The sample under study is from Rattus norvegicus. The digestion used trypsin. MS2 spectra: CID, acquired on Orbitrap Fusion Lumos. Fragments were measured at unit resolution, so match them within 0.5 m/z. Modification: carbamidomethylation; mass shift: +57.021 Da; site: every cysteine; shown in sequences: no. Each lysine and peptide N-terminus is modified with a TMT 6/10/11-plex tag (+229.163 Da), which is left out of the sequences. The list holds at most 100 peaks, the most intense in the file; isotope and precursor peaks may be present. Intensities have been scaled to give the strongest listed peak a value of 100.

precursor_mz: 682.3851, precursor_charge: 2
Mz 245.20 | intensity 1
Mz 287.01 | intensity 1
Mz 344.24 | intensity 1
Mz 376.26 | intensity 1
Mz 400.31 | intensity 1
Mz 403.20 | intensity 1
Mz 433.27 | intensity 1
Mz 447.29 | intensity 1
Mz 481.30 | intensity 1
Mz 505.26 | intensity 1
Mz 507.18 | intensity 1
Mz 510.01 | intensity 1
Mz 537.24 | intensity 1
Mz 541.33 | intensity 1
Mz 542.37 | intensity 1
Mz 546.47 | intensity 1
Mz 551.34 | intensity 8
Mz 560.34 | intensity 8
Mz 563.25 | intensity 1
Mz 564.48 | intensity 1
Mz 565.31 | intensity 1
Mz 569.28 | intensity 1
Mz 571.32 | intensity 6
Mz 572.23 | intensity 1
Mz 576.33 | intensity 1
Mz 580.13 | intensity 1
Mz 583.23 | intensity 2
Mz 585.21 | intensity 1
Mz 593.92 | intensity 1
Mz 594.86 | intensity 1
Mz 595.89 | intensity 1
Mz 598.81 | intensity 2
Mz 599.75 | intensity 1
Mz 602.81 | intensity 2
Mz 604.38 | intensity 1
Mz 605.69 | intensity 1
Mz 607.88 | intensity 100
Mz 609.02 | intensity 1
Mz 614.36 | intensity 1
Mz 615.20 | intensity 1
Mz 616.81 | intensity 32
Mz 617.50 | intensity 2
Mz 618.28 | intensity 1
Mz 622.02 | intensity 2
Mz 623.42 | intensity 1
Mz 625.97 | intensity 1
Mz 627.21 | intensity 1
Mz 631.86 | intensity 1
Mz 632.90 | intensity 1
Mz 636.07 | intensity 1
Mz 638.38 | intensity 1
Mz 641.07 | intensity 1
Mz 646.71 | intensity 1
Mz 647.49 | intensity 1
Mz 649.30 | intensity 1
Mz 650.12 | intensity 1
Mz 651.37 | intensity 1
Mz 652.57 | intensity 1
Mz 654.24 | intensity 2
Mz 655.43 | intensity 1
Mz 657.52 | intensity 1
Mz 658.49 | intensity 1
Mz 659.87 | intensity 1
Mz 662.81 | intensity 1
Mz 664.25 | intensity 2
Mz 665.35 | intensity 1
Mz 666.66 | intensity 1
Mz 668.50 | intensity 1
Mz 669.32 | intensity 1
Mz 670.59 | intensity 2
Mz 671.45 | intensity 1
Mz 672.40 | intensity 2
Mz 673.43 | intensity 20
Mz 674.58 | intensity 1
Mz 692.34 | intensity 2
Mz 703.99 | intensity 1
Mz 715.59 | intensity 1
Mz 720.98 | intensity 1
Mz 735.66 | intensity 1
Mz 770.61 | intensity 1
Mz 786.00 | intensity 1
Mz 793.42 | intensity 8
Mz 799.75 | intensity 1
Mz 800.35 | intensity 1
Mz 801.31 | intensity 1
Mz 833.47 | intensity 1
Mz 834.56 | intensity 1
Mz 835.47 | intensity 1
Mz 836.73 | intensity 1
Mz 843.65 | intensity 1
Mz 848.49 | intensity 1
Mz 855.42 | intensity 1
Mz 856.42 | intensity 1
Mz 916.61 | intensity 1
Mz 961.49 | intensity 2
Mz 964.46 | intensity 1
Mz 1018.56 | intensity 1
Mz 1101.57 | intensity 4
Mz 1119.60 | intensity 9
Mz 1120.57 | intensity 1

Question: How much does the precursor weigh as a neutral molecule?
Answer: It comes to 1362.756 Da, via (m/z − 1.00728) × 2.

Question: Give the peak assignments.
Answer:
- y6, 571.32
- b4, 692.34
- b5 +T, 793.42
- b9, 1119.60
- b9-H2O, 1101.57
- a4, 664.25
- prec-H2O++, 673.43
- y6 M+1, 572.23
- b9 M+1, 1120.57

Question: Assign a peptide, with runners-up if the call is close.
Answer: GIYETPAGTIL
ID confidence: 99%

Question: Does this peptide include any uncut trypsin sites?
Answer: Zero missed sites.